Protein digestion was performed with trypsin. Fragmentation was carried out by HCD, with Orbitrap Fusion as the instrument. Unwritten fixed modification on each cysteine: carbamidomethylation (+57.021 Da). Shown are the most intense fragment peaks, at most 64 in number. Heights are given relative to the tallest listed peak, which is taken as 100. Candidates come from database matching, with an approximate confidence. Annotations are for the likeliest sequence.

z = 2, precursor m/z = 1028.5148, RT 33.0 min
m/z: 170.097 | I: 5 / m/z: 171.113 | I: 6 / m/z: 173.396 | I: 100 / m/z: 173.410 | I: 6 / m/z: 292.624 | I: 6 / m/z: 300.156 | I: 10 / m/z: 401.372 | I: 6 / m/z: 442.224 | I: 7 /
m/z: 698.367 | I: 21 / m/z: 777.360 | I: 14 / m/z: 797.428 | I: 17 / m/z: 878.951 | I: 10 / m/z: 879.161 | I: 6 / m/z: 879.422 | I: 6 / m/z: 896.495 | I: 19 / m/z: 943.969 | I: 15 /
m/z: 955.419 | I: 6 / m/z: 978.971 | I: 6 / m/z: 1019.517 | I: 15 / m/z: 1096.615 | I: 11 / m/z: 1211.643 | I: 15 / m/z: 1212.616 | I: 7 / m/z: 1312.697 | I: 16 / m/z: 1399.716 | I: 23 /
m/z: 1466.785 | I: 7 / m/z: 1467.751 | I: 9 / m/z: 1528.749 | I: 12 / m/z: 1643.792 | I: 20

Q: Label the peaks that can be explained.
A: 698.367 is y5; 797.428 is y6; 896.495 is y7; 1096.615 is y9; 1211.643 is y10; 1312.697 is y11; 1399.716 is y12; 1528.749 is y13; 1643.792 is y14; 878.951 is y15(2+); 978.971 is y17(2+); 171.113 is b2; 300.156 is b3; 1019.517 is precursor-18(2+)

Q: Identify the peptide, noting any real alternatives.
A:
* VAELDQ(deam)STDTVVVHEWVK (confidence 99%)

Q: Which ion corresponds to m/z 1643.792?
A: The peak at m/z 1643.792 is the ion y14, which here means the last 14 residues (DQSTDTVVVHEWVK), charge 1+.

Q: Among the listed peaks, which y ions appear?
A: y5, y6, y7, y9, y10, y11, y12, y13, y14, y15 and y17.

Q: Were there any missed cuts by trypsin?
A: It has none.